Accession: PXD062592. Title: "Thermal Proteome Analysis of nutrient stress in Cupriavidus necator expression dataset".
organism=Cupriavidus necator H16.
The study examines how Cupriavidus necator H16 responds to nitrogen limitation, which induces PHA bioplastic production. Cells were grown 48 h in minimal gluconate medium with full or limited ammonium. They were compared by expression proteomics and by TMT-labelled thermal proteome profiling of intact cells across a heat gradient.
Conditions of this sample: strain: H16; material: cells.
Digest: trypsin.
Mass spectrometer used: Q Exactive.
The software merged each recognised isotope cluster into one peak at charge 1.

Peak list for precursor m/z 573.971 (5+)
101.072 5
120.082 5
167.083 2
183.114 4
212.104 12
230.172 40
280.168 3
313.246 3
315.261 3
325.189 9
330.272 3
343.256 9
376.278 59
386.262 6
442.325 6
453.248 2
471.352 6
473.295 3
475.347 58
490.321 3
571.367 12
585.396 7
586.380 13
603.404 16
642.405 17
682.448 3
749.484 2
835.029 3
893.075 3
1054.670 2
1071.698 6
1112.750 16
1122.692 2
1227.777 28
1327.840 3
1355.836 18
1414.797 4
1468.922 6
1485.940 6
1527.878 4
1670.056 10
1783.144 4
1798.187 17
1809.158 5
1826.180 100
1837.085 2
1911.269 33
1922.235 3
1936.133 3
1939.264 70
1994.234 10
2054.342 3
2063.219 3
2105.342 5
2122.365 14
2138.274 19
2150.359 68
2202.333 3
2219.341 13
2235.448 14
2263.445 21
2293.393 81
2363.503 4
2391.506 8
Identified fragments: 376.278: y1 +K[TMT6plex]; 475.347: y2 +V; 603.404: y3 +Q; 343.256: b1 +[TMT6plex]-I; 442.325: b2 +V; 571.367: b3 +E; 642.405: b4 +A; 1112.750: b6 +IK[TMT6plex]; 1227.777: b7 +D; 1355.836: b8 +Q; 1468.922: b9 +L; 1826.180: b10 +K[TMT6plex]; 1939.264: b11 +L; 2150.359: b13 +PN; 2263.445: b14 +L; 2391.506: b15 +Q; 585.396: y3-H2O; 586.380: y3-NH3; 1809.158: b10-NH3; 1922.235: b11-NH3; 315.261: a1; 1327.840: a8; 1798.187: a10; 1911.269: a11; 2122.365: a13; 2235.448: a14; 2363.503: a15; 212.104: int. PN; 325.189: int. LPN; 453.248: int. PNLQ; 471.352: int. IK[TMT6plex]; 473.295: int. K[TMT6plex]D; 682.448: int. K[TMT6plex]LPN; 101.072: imm Q; 230.172: intact tag
Ranked matches: {"[TMT6plex]-IVEAIK[TMT6plex]DQLK[TMT6plex]LPNLQVK[TMT6plex]": "99%"}
Chemical formula: C121[13C]16H237N27[15N]4O33
Monoisotopic mass: 2864.8238 Da
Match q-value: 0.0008
Protein match: ABC-type transporter, periplasmic component: PAAT family (H16_A0472, Q0KEE9)
Protein positions: 70-86
Taxon: Cupriavidus necator
Measured neutral mass: 2864.819 Da
Residues the ladder does not order: I5-K6, P12-N13